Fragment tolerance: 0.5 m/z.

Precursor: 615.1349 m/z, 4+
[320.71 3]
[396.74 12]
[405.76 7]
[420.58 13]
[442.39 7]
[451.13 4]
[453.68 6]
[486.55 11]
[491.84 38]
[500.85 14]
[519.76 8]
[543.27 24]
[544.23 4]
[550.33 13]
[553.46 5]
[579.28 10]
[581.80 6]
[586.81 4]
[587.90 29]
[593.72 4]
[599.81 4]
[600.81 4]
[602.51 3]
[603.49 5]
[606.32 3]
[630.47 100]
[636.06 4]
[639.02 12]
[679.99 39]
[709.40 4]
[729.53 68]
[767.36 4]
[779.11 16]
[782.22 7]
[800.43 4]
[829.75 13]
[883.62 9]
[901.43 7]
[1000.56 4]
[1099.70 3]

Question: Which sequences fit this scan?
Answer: (tmt)-LSLPC(cam)TVVVPTATK(tmt)K(tmt)R 99%

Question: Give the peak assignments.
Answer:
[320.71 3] n/a
[396.74 12] n/a
[405.76 7] n/a
[420.58 13] n/a
[442.39 7] n/a
[451.13 4] n/a
[453.68 6] n/a
[486.55 11] n/a
[491.84 38] n/a
[500.85 14] b(7)++
[519.76 8] n/a
[543.27 24] b(3)
[544.23 4] b(3) isotope
[550.33 13] b(8)++
[553.46 5] n/a
[579.28 10] n/a
[581.80 6] n/a
[586.81 4] n/a
[587.90 29] n/a
[593.72 4] n/a
[599.81 4] b(9)++
[600.81 4] n/a
[602.51 3] n/a
[603.49 5] n/a
[606.32 3] n/a
[630.47 100] y(7)++
[636.06 4] n/a
[639.02 12] n/a
[679.99 39] y(8)++
[709.40 4] n/a
[729.53 68] y(9)++
[767.36 4] n/a
[779.11 16] y(10)++
[782.22 7] n/a
[800.43 4] b(5)
[829.75 13] y(11)++
[883.62 9] b(6)-H2O
[901.43 7] b(6)
[1000.56 4] b(7)
[1099.70 3] b(8)

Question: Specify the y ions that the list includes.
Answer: y7, y8, y9, y10 and y11.

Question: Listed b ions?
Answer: b3, b5, b6, b7, b8 and b9.